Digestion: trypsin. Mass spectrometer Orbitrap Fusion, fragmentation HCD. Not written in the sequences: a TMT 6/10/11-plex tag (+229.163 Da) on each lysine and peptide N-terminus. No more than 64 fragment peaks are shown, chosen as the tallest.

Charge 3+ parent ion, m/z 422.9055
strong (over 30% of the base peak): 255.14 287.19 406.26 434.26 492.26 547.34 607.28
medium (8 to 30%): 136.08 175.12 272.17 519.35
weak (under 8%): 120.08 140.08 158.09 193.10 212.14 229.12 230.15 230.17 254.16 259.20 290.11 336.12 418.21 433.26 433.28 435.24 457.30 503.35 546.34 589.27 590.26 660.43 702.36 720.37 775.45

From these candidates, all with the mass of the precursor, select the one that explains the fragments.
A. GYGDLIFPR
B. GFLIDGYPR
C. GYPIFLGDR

B, which is GFLIDGYPR. Per candidate, the matched b and y ions number 3 for A, 11 for B and 2 for C.

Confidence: secure, 99%
Peak labels: 175.12 -> y1; 272.17 -> y2; 435.24 -> y3; 492.26 -> y4; 607.28 -> y5; 720.37 -> y6; 287.19 -> b1; 434.26 -> b2; 547.34 -> b3; 660.43 -> b4; 775.45 -> b5; 158.09 -> y1-NH3; 254.16 -> y2-H2O; 255.14 -> y2-NH3; 418.21 -> y3-NH3; 589.27 -> y5-H2O; 590.26 -> y5-NH3; 702.36 -> y6-H2O; 259.20 -> a1; 406.26 -> a2; 519.35 -> a3; 229.12 -> internal ID; 336.12 -> internal DGY; 120.08 -> immonium F; 136.08 -> immonium Y; 230.17 -> whole tag